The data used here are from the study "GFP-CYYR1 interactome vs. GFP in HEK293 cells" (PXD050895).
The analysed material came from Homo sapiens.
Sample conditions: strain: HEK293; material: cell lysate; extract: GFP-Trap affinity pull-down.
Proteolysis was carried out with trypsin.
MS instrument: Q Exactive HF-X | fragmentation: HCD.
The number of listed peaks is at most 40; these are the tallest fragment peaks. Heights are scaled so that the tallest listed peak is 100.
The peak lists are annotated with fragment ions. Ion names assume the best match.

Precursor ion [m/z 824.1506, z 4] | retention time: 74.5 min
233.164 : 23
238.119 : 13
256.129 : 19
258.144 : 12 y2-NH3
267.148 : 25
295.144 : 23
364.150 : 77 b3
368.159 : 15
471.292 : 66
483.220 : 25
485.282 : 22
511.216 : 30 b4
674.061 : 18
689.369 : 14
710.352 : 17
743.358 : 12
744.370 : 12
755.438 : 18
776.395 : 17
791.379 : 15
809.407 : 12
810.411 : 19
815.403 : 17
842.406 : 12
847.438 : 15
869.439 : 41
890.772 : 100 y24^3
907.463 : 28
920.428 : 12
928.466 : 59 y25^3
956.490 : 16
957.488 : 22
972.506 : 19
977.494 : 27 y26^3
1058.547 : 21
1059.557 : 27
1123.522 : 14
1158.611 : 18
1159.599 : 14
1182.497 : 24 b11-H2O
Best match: TDFFIGGEEGM[Oxidation]AEKLITQTFSHHNQLAQK
Match probability: 0.60
Next best: none close